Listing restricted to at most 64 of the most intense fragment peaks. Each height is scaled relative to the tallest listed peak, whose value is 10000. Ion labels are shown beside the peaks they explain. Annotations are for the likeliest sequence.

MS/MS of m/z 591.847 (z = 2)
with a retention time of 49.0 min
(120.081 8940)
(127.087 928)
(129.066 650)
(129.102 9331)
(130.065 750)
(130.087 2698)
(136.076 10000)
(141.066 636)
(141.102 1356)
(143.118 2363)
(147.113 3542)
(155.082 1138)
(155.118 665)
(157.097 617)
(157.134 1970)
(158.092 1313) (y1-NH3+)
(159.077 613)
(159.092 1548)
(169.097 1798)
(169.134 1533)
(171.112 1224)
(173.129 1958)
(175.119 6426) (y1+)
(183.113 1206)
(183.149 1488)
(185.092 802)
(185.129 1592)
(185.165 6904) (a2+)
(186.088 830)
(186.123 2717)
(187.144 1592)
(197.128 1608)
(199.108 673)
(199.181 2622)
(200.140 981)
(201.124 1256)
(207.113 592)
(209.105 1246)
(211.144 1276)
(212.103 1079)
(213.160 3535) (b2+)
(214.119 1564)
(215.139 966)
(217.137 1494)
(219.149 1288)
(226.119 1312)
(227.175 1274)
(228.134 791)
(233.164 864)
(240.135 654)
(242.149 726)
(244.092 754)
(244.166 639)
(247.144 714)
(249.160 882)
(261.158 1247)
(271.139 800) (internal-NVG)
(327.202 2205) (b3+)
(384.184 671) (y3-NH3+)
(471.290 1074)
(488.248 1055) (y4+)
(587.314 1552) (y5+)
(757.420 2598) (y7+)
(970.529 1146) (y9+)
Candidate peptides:
1. LVNVGIVSPER | medium
2. LVNIGVVSPER | very low
Observed mass: 1181.679 Da

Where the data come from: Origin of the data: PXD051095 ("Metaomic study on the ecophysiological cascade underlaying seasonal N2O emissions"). Sample details: organism: wastewater treatment plant microbial community; extract: total protein, tryptic peptides. Enzyme: trypsin. Precursors were fragmented using HCD; instrument: Q Exactive Plus.